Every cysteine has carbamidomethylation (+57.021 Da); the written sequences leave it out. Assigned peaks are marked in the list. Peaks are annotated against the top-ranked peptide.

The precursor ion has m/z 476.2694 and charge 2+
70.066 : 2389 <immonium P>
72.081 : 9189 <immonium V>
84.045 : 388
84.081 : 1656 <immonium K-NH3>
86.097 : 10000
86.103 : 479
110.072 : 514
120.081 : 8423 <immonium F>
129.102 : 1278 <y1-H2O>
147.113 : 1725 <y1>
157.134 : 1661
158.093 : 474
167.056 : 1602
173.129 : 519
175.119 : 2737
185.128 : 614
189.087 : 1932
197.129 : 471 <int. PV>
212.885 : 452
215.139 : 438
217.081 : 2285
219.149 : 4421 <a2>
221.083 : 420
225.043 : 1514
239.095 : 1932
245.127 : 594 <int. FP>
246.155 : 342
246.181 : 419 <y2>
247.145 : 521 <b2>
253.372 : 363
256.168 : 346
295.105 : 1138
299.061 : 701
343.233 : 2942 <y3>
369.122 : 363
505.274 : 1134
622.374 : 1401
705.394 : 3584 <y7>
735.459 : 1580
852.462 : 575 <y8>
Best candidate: VFGASFPVK
Probability correct: 0.99
PTMs: none | Elemental formula: C47H70N10O11 | Theoretical neutral mass: 950.5226 Da | Precursor error: +1.8 ppm | Explained intensity: 52% | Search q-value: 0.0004 | Stretches of unproven order: G3-F6

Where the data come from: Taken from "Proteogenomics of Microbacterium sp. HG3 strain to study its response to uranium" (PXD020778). Sample species: Microbacterium sp. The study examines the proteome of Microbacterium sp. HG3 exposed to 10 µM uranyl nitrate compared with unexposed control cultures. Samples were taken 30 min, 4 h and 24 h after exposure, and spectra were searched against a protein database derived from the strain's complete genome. Conditions of this sample: strain: HG3. Digestion protease: trypsin. Source instrument: Q Exactive HF.